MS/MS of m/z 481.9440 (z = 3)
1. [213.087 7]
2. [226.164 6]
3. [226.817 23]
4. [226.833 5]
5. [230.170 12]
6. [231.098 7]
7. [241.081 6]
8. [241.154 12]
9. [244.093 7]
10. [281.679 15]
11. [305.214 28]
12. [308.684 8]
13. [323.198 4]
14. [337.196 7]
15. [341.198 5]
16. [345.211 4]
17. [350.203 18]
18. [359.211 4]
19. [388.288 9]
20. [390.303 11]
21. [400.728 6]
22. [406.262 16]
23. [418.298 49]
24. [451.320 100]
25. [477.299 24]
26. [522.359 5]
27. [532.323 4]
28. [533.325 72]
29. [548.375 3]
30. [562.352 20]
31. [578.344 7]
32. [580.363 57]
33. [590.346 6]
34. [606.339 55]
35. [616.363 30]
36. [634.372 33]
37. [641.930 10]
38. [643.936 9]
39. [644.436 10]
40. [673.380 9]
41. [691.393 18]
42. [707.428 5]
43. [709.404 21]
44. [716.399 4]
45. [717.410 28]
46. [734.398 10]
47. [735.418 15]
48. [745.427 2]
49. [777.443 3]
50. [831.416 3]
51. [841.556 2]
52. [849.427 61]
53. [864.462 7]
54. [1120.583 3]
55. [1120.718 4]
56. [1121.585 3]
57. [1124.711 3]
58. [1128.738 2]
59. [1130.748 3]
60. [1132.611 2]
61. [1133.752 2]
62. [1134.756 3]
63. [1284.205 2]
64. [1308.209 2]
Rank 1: [+304.2071]-IDTTEEK[+304.2071] [near certain]
Mods: a TMTpro tag on the N-terminus and a TMTpro tag on K7
Formula: C50[13C]14H108N10[15N]4O22
Calculated monoisotopic mass: 1442.8114 Da
Precursor error: -0.8 ppm
Bonds covered: 6 of 6
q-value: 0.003
Taxon: Bdellovibrio bacteriovorus
Measured neutral mass: 1442.810 Da
Order not fixed by the main ion series: none
Ions assigned: 213.09 (internal TE-H2O), 226.16 (y1²⁺), 231.10 (internal TE), 281.68 (y2-H2O²⁺), 305.21 (tag ion), 390.30 (a1), 418.30 (b1), 451.32 (y1), 533.33 (b2), 562.35 (y2-H2O), 580.36 (y2), 616.36 (b3-H2O), 634.37 (b3), 691.39 (y3-H2O), 707.43 (a4), 709.40 (y3), 717.41 (b4-H2O), 735.42 (b4), 864.46 (b5)

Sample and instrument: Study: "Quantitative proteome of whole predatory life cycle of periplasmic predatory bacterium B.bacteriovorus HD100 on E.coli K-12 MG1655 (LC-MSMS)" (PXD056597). The specimen is from Bdellovibrio bacteriovorus HD100. Sample details: strain: HD100 and K-12 MG1655; material: cell pellet; genotype: wild type; medium: Ca/HEPES buffer. The protein sample was treated with trypsin for digestion. Tandem mass spectra were obtained on Orbitrap Fusion Lumos.